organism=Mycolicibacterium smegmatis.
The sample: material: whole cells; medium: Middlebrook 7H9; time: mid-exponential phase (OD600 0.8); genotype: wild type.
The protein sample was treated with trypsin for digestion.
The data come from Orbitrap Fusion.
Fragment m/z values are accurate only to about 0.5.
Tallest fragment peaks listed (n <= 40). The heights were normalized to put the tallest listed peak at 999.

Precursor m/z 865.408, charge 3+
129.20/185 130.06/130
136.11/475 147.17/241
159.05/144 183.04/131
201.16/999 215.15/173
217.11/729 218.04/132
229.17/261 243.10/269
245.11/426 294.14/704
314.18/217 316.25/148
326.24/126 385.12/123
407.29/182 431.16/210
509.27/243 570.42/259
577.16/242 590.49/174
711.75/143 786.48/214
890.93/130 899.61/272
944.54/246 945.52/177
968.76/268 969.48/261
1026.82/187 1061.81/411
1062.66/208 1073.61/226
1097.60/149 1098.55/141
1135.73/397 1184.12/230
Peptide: DLPFADWERDYLEGTTDYIFK
Certainty: 0.99
PTMs: none | Matched intensity: 48% | Neutral mass: 2593.202 Da | Order not shown by the fragments: D1-L2, A5-D6, W7-L12, G14-T15, T16-D17
Annotated peaks:
129.20 → y1-H2O
136.11 → imm Y
147.17 → y1
159.05 → imm W
201.16 → a2
229.17 → b2
294.14 → y2
326.24 → b3
407.29 → y3
570.42 → y4
786.48 → y6
944.54 → y8
945.52 → y8 iso1
968.76 → y15^2+
1061.81 → y17^2+
1073.61 → y9